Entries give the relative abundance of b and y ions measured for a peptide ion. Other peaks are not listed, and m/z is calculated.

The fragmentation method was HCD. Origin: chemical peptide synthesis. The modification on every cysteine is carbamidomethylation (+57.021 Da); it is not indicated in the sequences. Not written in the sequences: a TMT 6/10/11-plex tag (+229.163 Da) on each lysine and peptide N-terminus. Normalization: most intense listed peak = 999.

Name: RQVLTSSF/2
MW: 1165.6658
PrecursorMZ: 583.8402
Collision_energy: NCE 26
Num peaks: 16
166.0863 350 y1
253.1183 400 y2
340.1503 140 y3
363.7448 170 b4^2+
386.2713 70 b1
414.2687 280 b5^2+
441.1980 80 y4
457.7847 440 b6^2+
501.3007 999 b7^2+
514.3299 60 b2
554.2820 40 y5
613.3983 120 b3
726.4824 200 b4
827.5300 190 b5
914.5621 200 b6
1001.5941 110 b7

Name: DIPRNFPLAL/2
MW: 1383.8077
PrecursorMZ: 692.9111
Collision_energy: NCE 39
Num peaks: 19
132.1019 100 y1
203.1390 150 y2
316.2231 30 y3
345.1971 999 b1
413.2426 190 b5^2+
413.2758 80 y4
458.2812 739 b2
486.7769 230 b6^2+
535.3032 490 b7^2+
555.3340 30 b3
560.3442 40 y5
591.8453 519 b8^2+
627.3638 270 b9^2+
711.4351 40 b4
825.4780 30 b5
927.5411 579 y8
972.5464 50 b6
1040.6251 629 y9
1182.6832 20 b8

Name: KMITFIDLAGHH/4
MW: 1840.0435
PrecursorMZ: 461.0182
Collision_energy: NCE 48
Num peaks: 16
156.0768 999 y1
293.1357 40 y2
294.2177 360 b1^2+
350.1571 70 y3
359.7379 579 b2^2+
416.2800 529 b3^2+
421.1942 100 y4
466.8038 509 b4^2+
534.2783 30 y5
540.3380 100 b5^2+
587.4281 70 b1
649.3052 20 y6
654.3935 30 b7^2+
718.4686 40 b2
831.5527 30 b3
932.6003 20 b4

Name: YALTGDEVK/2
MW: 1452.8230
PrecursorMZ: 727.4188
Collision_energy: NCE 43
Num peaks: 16
376.2757 699 y1
393.2336 999 b1
464.2707 889 b2
475.3441 270 y2
577.3547 310 b3
604.3867 260 y3
678.4024 90 b4
719.4137 40 y4
735.4238 30 b5
776.4351 100 y5
850.4508 220 b6
877.4828 100 y6
979.4934 90 b7
990.5669 40 y7
1061.6040 40 y8
1078.5618 20 b8

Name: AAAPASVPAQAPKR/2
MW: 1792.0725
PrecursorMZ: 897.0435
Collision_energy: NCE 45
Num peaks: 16
175.1190 130 y1
301.2073 769 b1
372.2444 999 b2
443.2816 519 b3
498.8112 30 y7^2+
540.3343 40 b4
611.3714 110 b5
629.4296 120 y3
698.4034 160 b6
700.4667 60 y4
797.4719 50 b7
996.6152 190 y7
1095.6836 30 y8
1182.7156 40 y9
1350.8055 110 y11
1421.8427 30 y12

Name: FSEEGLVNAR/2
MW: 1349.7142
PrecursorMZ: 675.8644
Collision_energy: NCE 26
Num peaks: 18
175.1190 639 y1
246.1561 190 y2
360.1990 150 y3
377.2386 609 b1
459.2674 100 y4
464.2707 180 b2
572.3515 30 y5
593.3132 480 b3
629.3729 759 y6
722.3558 699 b4
758.4155 539 y7
779.3773 470 b5
887.4581 220 y8
892.4614 929 b6
974.4902 999 y9
991.5298 709 b7
1105.5728 380 b8
1176.6099 450 b9

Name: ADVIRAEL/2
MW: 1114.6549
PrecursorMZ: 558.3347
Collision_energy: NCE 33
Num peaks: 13
132.1019 100 y1
261.1445 70 y2
301.2073 170 b1
392.7476 759 b5^2+
416.2343 999 b2
428.2661 210 b6^2+
488.2827 80 y4
492.7874 889 b7^2+
515.3027 639 b3
601.3668 100 y5
628.3867 410 b4
700.4352 799 y6
815.4622 190 y7

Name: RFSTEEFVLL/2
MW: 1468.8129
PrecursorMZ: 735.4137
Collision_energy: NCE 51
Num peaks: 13
132.1019 160 y1
245.1860 170 y2
344.2544 999 y3
386.2713 519 b1
490.2560 400 b6^2+
491.3228 40 y4
533.3397 60 b2
563.7902 30 b7^2+
620.3718 80 b3
850.4620 589 b5
937.4877 20 y8
979.5046 340 b6
1126.5730 20 b7

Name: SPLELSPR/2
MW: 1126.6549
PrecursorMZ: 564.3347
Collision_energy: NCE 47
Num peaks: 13
175.1190 642 y1
272.1717 628 y2
317.2022 999 b1
359.2037 171 y3
414.2550 43 b2
472.2878 414 y4
527.3391 385 b3
601.3304 71 y5
656.3817 757 b4
714.4145 57 y6
769.4657 100 b5
811.4672 214 y7
856.4977 43 b6

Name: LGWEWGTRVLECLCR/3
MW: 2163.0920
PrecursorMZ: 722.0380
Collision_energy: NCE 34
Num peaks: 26
175.1190 460 y1
335.1496 90 y2
343.2543 280 b1
400.2757 170 b2
448.2337 80 y3
553.2839 20 y8^2+
586.3550 280 b3
603.8077 40 y9^2+
632.3185 80 y10^2+
657.8615 60 b9^2+
714.4035 190 b10^2+
715.3976 879 b4
725.3581 999 y11^2+
737.3069 310 y5
778.9248 500 b11^2+
789.8794 90 y12^2+
850.3910 490 y6
858.9401 410 b12^2+
882.9191 50 y13^2+
901.4769 320 b5
911.4298 490 y14^2+
915.4821 200 b13^2+
949.4594 410 y7
958.4984 190 b6
995.4974 260 b14^2+
1059.5461 50 b7

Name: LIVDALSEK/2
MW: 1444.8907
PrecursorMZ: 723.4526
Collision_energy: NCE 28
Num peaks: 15
343.2543 989 b1
376.2757 539 y1
456.3383 899 b2
505.3183 160 y2
555.4067 400 b3
592.3503 440 y3
670.4337 999 b4
705.4344 190 y4
741.4708 190 b5
776.4716 749 y5
854.5549 170 b6
891.4985 250 y6
941.5869 50 b7
990.5669 290 y7
1103.6510 300 y8

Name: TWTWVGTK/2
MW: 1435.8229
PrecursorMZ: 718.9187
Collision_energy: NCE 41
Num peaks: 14
331.2179 859 b1
376.2757 579 y1
477.3234 220 y2
517.2972 470 b2
534.3448 999 y3
618.3448 769 b3
633.4133 500 y4
804.4242 390 b4
819.4926 300 y5
903.4926 180 b5
920.5403 210 y6
960.5141 80 b6
1061.5618 50 b7
1106.6196 90 y7

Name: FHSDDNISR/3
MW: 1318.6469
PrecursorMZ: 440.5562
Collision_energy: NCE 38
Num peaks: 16
175.1190 380 y1
257.6524 490 b2^2+
262.1510 290 y2
301.1684 170 b3^2+
358.6819 190 b4^2+
375.2350 420 y3
377.2386 999 b1
416.1954 170 b5^2+
473.2168 60 b6^2+
489.2780 250 y4
514.2975 330 b2
601.3296 20 b3
604.3049 170 y5
716.3565 50 b4
719.3318 120 y6
806.3639 110 y7